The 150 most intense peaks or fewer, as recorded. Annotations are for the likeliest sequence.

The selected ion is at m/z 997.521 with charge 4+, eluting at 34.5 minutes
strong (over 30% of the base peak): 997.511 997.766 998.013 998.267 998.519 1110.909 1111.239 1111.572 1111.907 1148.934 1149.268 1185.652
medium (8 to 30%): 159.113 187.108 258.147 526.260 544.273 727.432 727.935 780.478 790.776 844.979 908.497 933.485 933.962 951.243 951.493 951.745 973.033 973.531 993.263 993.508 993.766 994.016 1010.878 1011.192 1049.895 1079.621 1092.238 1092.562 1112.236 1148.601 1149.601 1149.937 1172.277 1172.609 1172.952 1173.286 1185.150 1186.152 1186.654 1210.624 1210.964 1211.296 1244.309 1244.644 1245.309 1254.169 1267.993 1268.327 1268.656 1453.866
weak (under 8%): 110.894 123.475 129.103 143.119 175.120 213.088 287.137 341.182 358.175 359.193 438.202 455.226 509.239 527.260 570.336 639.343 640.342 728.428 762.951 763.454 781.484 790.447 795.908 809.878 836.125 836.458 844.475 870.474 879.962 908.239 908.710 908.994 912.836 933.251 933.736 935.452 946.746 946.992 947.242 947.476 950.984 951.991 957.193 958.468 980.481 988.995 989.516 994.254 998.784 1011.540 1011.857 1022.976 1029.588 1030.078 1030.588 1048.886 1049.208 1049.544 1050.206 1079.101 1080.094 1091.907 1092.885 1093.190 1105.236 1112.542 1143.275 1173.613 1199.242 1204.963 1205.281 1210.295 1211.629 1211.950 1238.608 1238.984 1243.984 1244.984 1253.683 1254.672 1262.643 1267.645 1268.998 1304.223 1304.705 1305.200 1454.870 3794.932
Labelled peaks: 175.120 y1 +R, 570.336 y5, 780.478 y7 +PI, 1453.866 y13, 727.432 y13(2+), 762.951 y14(2+) +A, 844.475 y15(2+) +Y, 908.497 y16(2+) +Q, 973.033 y17(2+) +E, 1029.588 y18(2+) +L, 1079.101 y19(2+) +V, 1185.150 y21(2+) +PD, 790.447 y21(3+), 1253.683 y22(2+) +H, 836.125 y22(3+), 1304.223 y23(2+) +T, 1048.886 y27(3+), 1091.907 y28(3+) +E, 1110.909 y29(3+) +G, 1148.601 y30(3+) +L, 1210.295 y32(3+) +NA, 1243.984 y33(3+) +T, 1267.645 y34(3+) +A, 187.108 b2 +SV, 258.147 b3 +A, 359.193 b4 +T, 544.273 b6 +NA, 958.468 b10, 809.878 b15(2+), 1172.277 b32(3+), 341.182 b4-18, 455.226 b5-18, 526.260 b6-18, 639.343 b7-18, 3794.932 b35-18, 159.113 a2, 993.263 parent-17(4+), 287.137 int ATN, 358.175 int ATNA, 527.260 b6-18 isotope, 727.935 y13(2+) isotope, 763.454 y14(2+) isotope, 781.484 y7 isotope, 836.458 y22(3+) isotope, 908.994 y16(2+) isotope, 973.531 y17(2+) isotope, 993.508 parent-17(4+) isotope, 993.766 parent-17(4+) 2nd isotope, 994.016 parent-17(4+) 3rd isotope, 1092.238 y28(3+) isotope, 1111.239 y29(3+) isotope, 1111.572 y29(3+) 2nd isotope, 1111.907 y29(3+) 3rd isotope, 1148.934 y30(3+) isotope, 1149.268 y30(3+) 2nd isotope, 1149.601 y30(3+) 3rd isotope, 1172.609 b32(3+) isotope, 1172.952 b32(3+) 2nd isotope, 1173.286 b32(3+) 3rd isotope, 1185.652 y21(2+) isotope, 1186.152 y21(2+) 2nd isotope, 1186.654 y21(2+) 3rd isotope, 1210.624 y32(3+) isotope, 1210.964 y32(3+) 2nd isotope, 1211.296 y32(3+) 3rd isotope, 1244.309 y33(3+) isotope, 1244.644 y33(3+) 2nd isotope, 1244.984 y33(3+) 3rd isotope, 1454.870 y13 isotope
Possible peptides:
  SVATNALGEDYMKTHPDVLEQYAPYGLTK(me)PIPANLR: 80%
Observed mass: 3986.055 Da

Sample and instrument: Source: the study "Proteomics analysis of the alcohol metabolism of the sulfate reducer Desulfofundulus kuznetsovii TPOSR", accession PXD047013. Material from Desulfofundulus sp. TPOSR was analysed. Conditions of this sample: strain: TPOSR (DSM 110707); genome: GCF_011393055.1; material: cells; treatment: lactate (20 mM) as electron donor; time: mid-exponential phase. enzyme=trypsin. Acquisition details: instrument Orbitrap Exploris 480, fragmentation HCD.